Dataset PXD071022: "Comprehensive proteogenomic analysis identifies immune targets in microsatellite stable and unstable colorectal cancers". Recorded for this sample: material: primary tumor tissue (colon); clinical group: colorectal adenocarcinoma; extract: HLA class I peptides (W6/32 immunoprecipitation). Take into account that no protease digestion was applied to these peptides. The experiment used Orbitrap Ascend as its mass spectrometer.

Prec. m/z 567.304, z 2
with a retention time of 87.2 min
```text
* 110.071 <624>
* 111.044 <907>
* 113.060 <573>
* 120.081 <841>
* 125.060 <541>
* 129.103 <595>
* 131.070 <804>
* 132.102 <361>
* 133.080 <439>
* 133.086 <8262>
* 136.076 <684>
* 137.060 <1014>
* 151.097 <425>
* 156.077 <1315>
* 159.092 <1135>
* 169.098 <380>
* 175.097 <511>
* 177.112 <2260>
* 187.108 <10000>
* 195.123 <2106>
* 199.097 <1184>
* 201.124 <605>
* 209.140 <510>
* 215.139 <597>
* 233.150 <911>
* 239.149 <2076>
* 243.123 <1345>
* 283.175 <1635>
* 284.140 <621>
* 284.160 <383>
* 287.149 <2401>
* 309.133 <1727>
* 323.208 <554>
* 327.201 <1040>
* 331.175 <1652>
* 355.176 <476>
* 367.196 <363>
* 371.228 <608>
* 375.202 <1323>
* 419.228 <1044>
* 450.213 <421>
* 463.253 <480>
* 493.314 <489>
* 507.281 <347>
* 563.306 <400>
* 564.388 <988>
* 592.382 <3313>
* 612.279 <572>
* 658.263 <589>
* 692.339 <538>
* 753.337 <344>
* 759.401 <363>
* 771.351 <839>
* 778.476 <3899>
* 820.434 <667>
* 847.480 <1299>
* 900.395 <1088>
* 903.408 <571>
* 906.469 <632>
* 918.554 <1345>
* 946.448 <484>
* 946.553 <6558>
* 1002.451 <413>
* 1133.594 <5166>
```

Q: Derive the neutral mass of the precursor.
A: The m/z less the proton mass (1.00728), all multiplied by 2, is 1132.593 Da.

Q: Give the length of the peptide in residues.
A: It has 9 residues.

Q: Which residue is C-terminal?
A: Histidine (H)

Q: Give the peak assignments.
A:
- y1 +H, 156.077
- y3 +FF, 450.213
- y5 +EI, 692.339
- y6 +K, 820.434
- a2, 187.108
- prec, 1133.594
- Imm-H, 110.071
- Imm-F, 120.081

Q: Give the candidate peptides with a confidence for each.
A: DVVKEIFFH
Chance of being right: 95%

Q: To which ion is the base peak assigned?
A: m/z 187.108 corresponds to a2, i.e. the first 2 residues (DV), charge 1+, minus CO.

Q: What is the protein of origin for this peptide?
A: Cold shock domain-containing protein E1 (CSDE1, O75534), residues 204 to 212.

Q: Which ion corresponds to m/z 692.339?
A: m/z 692.339 is identified as y5, representing the last 5 residues (EIFFH), charge 1+.

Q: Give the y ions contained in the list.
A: y1, y3, y5 and y6.